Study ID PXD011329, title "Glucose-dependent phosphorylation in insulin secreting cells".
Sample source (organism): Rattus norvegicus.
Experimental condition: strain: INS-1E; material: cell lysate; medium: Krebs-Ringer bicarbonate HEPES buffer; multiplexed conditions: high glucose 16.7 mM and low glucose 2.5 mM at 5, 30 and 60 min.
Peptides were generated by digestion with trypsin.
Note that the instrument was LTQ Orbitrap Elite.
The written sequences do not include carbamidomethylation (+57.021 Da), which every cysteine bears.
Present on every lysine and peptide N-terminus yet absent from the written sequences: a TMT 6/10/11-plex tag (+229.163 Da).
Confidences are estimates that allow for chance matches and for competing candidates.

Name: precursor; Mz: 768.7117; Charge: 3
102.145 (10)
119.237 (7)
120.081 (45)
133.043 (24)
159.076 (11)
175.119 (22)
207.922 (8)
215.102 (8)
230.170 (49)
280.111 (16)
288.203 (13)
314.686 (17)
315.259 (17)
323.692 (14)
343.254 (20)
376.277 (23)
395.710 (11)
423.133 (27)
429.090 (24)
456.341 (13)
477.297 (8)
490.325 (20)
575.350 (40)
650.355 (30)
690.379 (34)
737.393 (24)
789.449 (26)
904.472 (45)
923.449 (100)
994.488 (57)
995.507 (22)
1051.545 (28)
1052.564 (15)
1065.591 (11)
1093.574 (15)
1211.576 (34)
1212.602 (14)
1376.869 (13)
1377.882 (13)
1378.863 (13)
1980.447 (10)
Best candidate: LFCSADAVCFDVDSTVIR
Certainty: 0.99
Could also be: n/a
Mods: only the fixed ones
Chemical formula: C97[13C]4H159N24[15N]O32S2
Mass error: +0.2 ppm
Share of listed intensity explained: 71%
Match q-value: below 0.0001
Protein match: Phosphoserine phosphatase (Psph, Q5M819)
Protein positions: 10-27
Order not fixed by the main ion series: A5-D6, S14-V16
Marked peaks:
- y1, 175.12
- y2, 288.20
- y5, 575.35
- y6, 690.38
- y7, 789.45
- y8, 904.47
- y9, 1051.55
- y10, 1211.58
- b1, 343.25
- b2, 490.33
- b3, 650.36
- b4, 737.39
- b6, 923.45
- b7, 994.49
- a1, 315.26
- internal-SA, 159.08
- internal-DV, 215.10
- internal-CFD, 423.13
- imm F, 120.08
- imm C(cam), 133.04
- intact tag, 230.17